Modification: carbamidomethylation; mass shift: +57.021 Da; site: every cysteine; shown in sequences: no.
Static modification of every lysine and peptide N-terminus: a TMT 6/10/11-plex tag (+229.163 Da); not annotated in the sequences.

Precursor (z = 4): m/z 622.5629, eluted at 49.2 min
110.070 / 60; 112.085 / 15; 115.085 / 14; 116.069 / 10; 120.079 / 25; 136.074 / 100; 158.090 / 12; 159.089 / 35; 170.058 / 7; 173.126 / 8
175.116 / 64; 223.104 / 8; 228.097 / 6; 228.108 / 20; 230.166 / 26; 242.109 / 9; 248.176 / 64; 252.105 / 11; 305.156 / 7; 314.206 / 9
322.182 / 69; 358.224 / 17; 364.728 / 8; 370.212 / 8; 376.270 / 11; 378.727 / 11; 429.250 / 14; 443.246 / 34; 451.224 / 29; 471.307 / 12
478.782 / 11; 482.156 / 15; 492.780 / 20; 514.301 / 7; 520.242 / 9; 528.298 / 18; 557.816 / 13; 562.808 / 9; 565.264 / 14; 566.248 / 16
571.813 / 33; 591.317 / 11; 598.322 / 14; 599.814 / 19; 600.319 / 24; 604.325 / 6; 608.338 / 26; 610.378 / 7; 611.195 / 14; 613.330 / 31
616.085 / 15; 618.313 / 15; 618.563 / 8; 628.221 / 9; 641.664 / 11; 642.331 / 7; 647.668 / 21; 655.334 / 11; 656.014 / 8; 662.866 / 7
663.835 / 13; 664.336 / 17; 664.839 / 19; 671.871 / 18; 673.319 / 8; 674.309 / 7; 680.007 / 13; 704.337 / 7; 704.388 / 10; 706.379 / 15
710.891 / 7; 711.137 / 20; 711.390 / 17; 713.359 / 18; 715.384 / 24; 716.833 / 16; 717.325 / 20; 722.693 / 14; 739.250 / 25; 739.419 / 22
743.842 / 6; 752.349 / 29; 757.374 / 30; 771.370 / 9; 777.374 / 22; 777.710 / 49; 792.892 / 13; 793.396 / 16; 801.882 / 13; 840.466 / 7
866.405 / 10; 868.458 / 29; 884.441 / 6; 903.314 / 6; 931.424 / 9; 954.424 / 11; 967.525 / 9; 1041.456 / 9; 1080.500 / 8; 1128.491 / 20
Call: QIREEVASTVSSSYRNEFR
Estimated probability: 90%
Modifications: only the fixed ones
Bonds covered: 14 of 18
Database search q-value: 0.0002
Species: Mus musculus
Residues whose order the peaks leave open: T9-V10, S12-R15
Interpreted peaks: 136.07 immonium Y, 322.18 y2, 175.12 y1, 443.25 b5++, 571.81 b8++, 613.33 b9-H2O++, 451.22 y3, 868.46 b5-NH3, 752.35 y13++, 230.17 whole tag, 120.08 immonium F, 715.38 b11++, 739.42 b4-NH3, 1128.49 y9-NH3, 492.78 b6++, 528.30 b7++, 671.87 b10++, 358.22 b1, 716.83 y12++, 618.31 parent-NH3++++, 112.09 immonium R-NH3, 706.38 b11-H2O++, 722.69 b17+++, 565.26 y4, 801.88 y14++, 158.09 y1-NH3, 471.31 b2, 378.73 b4++, 954.42 y7-NH3, 641.66 b15+++, 866.41 y15++, 314.21 b3++, 1041.46 y8-NH3, 562.81 b8-H2O++, 967.53 b6-NH3, 370.21 b4-NH3++, 618.56 parent-NH3++++ isotope, 673.32 y11++, 704.34 y5-NH3, 662.87 b10-H2O++, 305.16 y2-NH3, 610.38 b3-NH3, 743.84 y13-NH3++

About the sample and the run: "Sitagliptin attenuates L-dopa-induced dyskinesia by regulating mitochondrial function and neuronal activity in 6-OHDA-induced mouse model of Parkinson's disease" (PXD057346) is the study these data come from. The biological source of the sample is Mus musculus. The protease here was trypsin. Instrument used: Orbitrap Exploris 240. Fragmentation used: HCD.